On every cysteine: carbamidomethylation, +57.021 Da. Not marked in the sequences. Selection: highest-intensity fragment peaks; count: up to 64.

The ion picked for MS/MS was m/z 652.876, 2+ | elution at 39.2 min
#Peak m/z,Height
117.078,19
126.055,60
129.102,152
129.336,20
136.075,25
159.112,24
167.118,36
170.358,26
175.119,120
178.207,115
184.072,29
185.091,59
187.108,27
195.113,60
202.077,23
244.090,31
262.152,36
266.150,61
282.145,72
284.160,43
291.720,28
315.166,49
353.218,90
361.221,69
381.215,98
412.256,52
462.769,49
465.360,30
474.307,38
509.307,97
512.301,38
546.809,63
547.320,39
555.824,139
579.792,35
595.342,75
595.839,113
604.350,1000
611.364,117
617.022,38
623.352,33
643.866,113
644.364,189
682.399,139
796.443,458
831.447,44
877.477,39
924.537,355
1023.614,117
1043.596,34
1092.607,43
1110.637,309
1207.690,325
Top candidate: PPSVKNAHIVSR 99%
Formula: C57H97N19O16 | Theoretical neutral mass: 1303.7361 Da | Bonds covered: 11 of 11 | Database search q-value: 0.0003 | Precursor neutral mass: 1303.737 Da | Termini: one end was not made by the enzyme | Order not shown by the fragments: none
What each peak is: y1 (175.119) | y2 (262.152) | y3 (361.221) | y4 (474.307) | y5 (611.364) | y6 (682.399) | y7 (796.443) | y8 (924.537) | y8²⁺ (462.769) | y9 (1023.614) | y9²⁺ (512.301) | y10 (1110.637) | y10²⁺ (555.824) | y11 (1207.690) | y11²⁺ (604.350) | b2 (195.113) | b3 (282.145) | b4 (381.215) | b5 (509.307) | b6 (623.352) | b8 (831.447) | b10 (1043.596) | y11-H2O²⁺ (595.342) | y11-NH3²⁺ (595.839) | a2 (167.118) | a4 (353.218) | p-H2O²⁺ (643.866) | p-NH3²⁺ (644.364) | internal SV-CO (159.112) | internal PS (185.091) | internal SV (187.108) | internal PSV-H2O (266.150) | internal PSV (284.160) | internal PSVK (412.256)

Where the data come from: The origin of the sample is Macaca mulatta. The sample: material: depleted plasma; health: cortical injury of primary motor cortex; time: 14 days after injury (before second infusion). Enzymatic digestion was performed using trypsin. Spectra were recorded on Orbitrap Fusion Lumos using HCD fragmentation.